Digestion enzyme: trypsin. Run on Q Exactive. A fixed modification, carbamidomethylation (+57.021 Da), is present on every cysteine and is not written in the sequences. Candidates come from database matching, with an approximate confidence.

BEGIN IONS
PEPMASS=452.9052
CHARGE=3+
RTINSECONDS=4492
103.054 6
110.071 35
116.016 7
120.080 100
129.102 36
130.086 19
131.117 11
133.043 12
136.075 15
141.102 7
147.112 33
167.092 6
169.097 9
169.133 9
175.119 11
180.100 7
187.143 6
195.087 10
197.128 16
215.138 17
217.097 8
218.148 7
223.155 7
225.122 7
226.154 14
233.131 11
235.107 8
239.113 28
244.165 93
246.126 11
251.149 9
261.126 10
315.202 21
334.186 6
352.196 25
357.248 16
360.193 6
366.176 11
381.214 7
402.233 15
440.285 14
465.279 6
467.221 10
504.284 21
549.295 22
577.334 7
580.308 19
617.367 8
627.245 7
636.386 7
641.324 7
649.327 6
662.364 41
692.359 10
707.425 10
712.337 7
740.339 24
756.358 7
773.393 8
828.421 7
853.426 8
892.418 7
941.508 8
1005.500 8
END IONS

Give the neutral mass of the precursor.
The neutral mass is 1355.694 Da, from (m/z − 1.00728) × 3.

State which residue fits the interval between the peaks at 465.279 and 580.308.
The step is 115.029; aspartate (D) has residue mass 115.027 and matches it.

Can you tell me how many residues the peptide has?
The peptide is 11 residues long.

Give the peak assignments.
147.11 y1 +K; 244.17 y2 +P; 357.25 y3 +L; 504.28 y4 +M(+15.99); 617.37 y5 +L; 892.42 y7 +DC; 1005.50 y8 +L; 215.14 b2 +LT; 352.20 b3 +H; 465.28 b4 +L; 580.31 b5 +D; 740.34 b6 +C; 853.43 b7 +L; 129.10 y1-H2O; 130.09 y1-NH3; 226.15 y2-H2O; 440.29 y4-CH4SO; 828.42 y7-CH4SO; 941.51 y8-CH4SO; 197.13 b2-H2O; 334.19 b3-H2O; 187.14 a2; 712.34 a6; 366.18 internal-HLD; 467.22 internal-THLD; 110.07 immonium H; 133.04 immonium C(cam)

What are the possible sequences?
LTHLDCLM(+15.99)LPK (confidence 0.99)

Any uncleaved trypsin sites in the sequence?
The peptide contains none.